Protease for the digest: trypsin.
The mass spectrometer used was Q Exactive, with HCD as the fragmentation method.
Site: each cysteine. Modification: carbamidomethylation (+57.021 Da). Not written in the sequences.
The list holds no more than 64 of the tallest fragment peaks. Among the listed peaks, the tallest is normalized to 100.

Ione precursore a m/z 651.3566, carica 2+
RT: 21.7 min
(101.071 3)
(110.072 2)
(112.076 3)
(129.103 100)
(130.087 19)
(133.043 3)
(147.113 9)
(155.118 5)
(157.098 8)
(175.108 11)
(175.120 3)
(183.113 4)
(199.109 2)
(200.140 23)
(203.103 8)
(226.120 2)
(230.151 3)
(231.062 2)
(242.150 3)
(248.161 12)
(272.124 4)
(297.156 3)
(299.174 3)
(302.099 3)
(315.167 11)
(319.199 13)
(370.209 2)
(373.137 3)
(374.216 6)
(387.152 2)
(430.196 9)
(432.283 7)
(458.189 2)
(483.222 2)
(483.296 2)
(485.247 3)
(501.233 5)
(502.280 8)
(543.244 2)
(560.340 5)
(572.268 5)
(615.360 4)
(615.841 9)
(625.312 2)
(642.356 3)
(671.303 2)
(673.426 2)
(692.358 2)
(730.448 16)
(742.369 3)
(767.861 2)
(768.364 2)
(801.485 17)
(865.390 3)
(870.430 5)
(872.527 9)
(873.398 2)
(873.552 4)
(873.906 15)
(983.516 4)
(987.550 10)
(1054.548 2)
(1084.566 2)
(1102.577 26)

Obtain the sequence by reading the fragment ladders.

With a charge of 2+, the precursor at m/z 651.3566 amounts to 1300.699 Da as a neutral molecule.

y-ion ladder, read starting at the C-terminus, from H2O plus a proton (19.018):
y1 147.113: +128.095 = K
y2 248.161: +101.048 = T
y3 319.199: +71.038 = A
y4 432.283: +113.084 = L/I
y5 560.340: +128.057 = Q
y6 673.426: +113.086 = L/I
y7 730.448: +57.022 = G
y8 801.485: +71.037 = A
y9 872.527: +71.042 = A
y10 987.550: +115.023 = D
y11 1102.577: +115.027 = D
From the last y ion to the whole peptide (MH+): 199.13 = possibly A + K (order not shown)

For the b series, read from the N-terminus and start from a proton (1.007):
b2 200.140: +199.133 = possibly A + K (order not shown)
b3 315.167: +115.027 = D
b4 430.196: +115.029 = D
b5 501.233: +71.037 = A
b6 572.268: +71.035 = A
b8 742.369: +170.101 = possibly A + V, or G + L/I (order not shown)
b9 870.430: +128.061 = Q
b10 983.516: +113.086 = L/I
b11 1054.548: +71.032 = A
What remains between the final b ion and the whole peptide (MH+, less water)? 229.15 = possibly K + T (order not shown)

These steps get as far as <199.133>DDAAGLQLATK, leaving the gaps open. L stands for leucine or isoleucine, which have the same mass.

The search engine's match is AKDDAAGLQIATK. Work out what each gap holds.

- AK: calculated 199.132, observed 199.133
The whole peptide comes to 1300.699 Da, against 1300.699 measured.

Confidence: 0.99
Annotation: imm Q at 101.071, y1-H2O at 129.103, y1-NH3 at 130.087, y1 at 147.113, b2-NH3 at 183.113, b2 at 200.140, y2-H2O at 230.151, internal DD at 231.062, internal LQ at 242.150, y2 at 248.161, b3-H2O at 297.156, internal GLQ at 299.174, internal DDA at 302.099, b3 at 315.167, y3 at 319.199, internal AGLQ at 370.209, internal DDAA at 373.137, b4 at 430.196, y4 at 432.283, b5-H2O at 483.222, b5 at 501.233, y5 at 560.340, b6 at 572.268, y12²⁺ at 615.841, precursor-H2O²⁺ at 642.356, y6 at 673.426, y7 at 730.448, b8 at 742.369, y8 at 801.485, b9 at 870.430, y9 at 872.527, b10 at 983.516, y10 at 987.550, b11 at 1054.548, y11-H2O at 1084.566, y11 at 1102.577